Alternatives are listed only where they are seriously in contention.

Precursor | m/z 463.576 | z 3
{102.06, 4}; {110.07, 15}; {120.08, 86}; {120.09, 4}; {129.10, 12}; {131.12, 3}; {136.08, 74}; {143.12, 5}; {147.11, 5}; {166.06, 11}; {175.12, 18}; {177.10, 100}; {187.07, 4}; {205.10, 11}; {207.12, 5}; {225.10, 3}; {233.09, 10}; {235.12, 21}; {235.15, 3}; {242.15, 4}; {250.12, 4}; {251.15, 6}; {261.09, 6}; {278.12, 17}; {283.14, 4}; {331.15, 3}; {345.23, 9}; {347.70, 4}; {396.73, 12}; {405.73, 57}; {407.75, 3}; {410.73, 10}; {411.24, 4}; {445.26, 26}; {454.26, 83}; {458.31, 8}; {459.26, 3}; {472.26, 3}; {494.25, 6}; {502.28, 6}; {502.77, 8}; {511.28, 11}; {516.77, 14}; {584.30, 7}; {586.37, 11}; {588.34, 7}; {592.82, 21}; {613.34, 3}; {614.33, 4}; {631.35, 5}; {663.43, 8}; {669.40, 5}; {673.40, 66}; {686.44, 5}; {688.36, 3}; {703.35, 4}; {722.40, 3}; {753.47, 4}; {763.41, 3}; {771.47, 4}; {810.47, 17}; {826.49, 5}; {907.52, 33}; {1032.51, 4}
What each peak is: {"175.12": "y1+ +R", "345.23": "y3+ +AV", "458.31": "y4+ +I", "586.37": "y5+ +Q", "673.40": "y6+ +S", "810.47": "y7+ +H", "405.73": "y7++", "907.52": "y8+ +P", "454.26": "y8++", "511.28": "y9++ +N", "592.82": "y10++ +Y", "205.10": "b2+ +GF", "396.73": "y7-H2O++", "445.26": "y8-H2O++", "502.28": "y9-H2O++", "502.77": "y9-NH3++", "584.30": "y10-NH3++", "177.10": "a2+", "207.12": "internal PH-CO", "225.10": "internal HS", "235.12": "internal PH", "242.15": "internal QI", "250.12": "internal YN-CO", "278.12": "internal YN", "110.07": "imm. H", "120.08": "imm. F", "136.08": "imm. Y"}
Proposed peptides:
1) GFYNPHSQIAVR, probability 0.99
PTMs: none
Bond coverage: 9 of 11
Protein's organism: Acididesulfobacillus acetoxydans
Order taken from the database: G1-F2, A10-V11

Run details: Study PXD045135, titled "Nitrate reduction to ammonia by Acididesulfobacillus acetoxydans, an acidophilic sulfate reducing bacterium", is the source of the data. Sample species: Acididesulfobacillus acetoxydans. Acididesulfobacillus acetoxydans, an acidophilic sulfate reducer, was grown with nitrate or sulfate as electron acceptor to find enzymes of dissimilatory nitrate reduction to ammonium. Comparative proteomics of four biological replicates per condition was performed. Sample details: strain: DSM 29876; material: cells; medium: anoxic basal medium with glycerol and yeast extract; time: mid-exponential phase; treatment: nitrate as electron acceptor (20 mM nitrate). Proteins were digested with trypsin. The mass spectrometer used was Orbitrap Exploris 480, with HCD as the fragmentation method.